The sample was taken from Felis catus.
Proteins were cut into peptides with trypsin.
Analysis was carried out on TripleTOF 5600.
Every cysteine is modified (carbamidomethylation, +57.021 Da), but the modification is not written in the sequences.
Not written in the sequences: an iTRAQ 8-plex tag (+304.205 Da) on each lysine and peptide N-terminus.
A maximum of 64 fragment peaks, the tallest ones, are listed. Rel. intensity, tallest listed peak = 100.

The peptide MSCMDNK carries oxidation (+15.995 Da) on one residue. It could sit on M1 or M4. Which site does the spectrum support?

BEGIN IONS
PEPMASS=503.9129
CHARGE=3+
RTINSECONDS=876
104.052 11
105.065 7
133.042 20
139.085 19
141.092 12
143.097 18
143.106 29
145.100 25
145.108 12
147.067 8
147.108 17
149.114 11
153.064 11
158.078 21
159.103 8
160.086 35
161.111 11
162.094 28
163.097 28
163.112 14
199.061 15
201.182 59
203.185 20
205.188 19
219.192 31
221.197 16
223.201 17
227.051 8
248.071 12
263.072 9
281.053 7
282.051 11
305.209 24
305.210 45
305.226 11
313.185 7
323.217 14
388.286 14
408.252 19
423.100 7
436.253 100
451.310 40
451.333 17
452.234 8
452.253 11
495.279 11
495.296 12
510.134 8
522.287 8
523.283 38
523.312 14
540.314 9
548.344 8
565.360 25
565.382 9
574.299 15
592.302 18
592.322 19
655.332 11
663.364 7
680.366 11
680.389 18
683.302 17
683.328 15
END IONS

So it is M4: MSCM[+15.9949]DNK. Modification at M4 explains b(1) at 436.253 and b(2) at 523.283; modification at M1 does not.

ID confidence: secure, 99%
Peak annotations: {"y(1)": 451.310, "y(2)": 565.360, "y(3)": 680.389, "b(1)": 436.253, "b(2)": 523.283, "y(3)-NH3": 663.364, "a(1)": 408.252, "a(2)": 495.296, "internal-CM[+15.9949]D": 423.100, "internal-SCM[+15.9949]D": 510.134, "M immonium": 104.052, "C(cam) immonium": 133.042, "intact tag": 305.210}